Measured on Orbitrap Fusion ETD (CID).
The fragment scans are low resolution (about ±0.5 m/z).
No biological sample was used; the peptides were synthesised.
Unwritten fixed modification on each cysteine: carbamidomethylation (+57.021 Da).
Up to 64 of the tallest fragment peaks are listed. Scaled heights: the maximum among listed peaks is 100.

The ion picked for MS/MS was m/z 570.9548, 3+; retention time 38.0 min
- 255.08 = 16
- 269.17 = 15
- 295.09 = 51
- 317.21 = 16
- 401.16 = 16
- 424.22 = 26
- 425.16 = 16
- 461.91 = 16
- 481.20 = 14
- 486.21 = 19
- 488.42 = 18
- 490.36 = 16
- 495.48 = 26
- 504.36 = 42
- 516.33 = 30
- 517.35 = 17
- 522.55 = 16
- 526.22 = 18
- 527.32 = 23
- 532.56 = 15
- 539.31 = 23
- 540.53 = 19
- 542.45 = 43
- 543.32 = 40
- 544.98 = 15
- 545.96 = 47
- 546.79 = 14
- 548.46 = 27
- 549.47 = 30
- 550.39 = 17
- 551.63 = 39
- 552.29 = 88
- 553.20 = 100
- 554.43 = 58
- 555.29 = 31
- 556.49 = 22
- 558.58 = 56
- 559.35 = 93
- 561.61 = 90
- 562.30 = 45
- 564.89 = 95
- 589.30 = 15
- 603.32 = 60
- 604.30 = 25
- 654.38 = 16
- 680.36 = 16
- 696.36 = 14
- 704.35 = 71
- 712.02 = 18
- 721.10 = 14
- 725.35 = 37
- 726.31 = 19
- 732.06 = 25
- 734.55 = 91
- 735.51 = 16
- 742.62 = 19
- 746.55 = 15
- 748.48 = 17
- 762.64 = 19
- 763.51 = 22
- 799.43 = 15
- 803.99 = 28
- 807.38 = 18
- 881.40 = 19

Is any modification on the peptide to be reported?
No reportable modification.

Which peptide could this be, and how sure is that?
1. NECGKAFSLTSDLIR: 99%

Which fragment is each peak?
295.09 is b5^2; 401.16 is y3; 504.36 is b9^2; 516.33 is y4; 526.22 is y9^2; 561.61 is y10^2; 564.89 is precursor-H2O^3; 589.30 is b5; 603.32 is y5; 604.30 is y5 M+1; 654.38 is y12^2; 704.35 is y6; 734.55 is y13^2; 807.38 is b7

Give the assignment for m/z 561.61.
For m/z 561.61, the assignment is y10^2: the last 10 residues (AFSLTSDLIR), charge 2+.